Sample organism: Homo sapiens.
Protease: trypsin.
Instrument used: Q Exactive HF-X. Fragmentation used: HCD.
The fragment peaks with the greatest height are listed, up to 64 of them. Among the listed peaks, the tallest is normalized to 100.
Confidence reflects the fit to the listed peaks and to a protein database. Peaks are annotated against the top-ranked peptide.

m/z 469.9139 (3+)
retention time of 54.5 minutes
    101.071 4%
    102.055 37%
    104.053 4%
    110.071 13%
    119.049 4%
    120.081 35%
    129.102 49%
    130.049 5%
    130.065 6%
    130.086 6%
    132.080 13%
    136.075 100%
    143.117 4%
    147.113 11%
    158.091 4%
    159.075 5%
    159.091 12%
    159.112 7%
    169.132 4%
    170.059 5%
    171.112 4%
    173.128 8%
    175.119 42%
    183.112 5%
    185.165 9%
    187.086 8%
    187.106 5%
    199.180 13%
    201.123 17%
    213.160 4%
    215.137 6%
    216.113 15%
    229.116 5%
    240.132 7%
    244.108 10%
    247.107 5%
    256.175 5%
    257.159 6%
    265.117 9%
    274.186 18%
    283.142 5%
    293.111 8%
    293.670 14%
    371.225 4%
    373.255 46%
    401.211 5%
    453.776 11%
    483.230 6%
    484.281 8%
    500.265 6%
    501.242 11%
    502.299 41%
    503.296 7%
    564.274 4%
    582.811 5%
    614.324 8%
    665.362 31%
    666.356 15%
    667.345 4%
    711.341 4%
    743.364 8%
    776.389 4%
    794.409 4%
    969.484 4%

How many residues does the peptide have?
Peptide length = 11 residues.

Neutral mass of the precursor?
The neutral mass is 1406.720 Da, from (m/z − 1.00728) × 3.

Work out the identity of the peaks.
175.119 y1, 274.186 y2, 373.255 y3, 502.299 y4, 665.362 y5, 794.409 y6, 582.811 y9(2+), 244.108 b2, 501.242 b4, 614.324 b5, 743.364 b6, 158.091 y1-NH3, 256.175 y2-H2O, 257.159 y2-NH3, 484.281 y4-H2O, 776.389 y6-H2O, 667.345 y10-NH3(2+), 483.230 b4-H2O, 216.113 a2, 201.123 EV-CO internal, 229.116 EV internal, 265.117 EY-CO internal, 293.111 EY internal, 102.055 imm(E), 136.075 imm(Y), 159.091 imm(W)

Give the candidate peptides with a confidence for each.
{"GWKEIEYEVVR": 0.99}

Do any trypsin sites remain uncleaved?
Yes; the enzyme missed 1, after K3.

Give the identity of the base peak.
You are looking at imm(Y) at m/z 136.075, which corresponds to the immonium ion of tyrosine.

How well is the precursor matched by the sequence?
Error +0.3 ppm vs. calculated m/z 469.9137.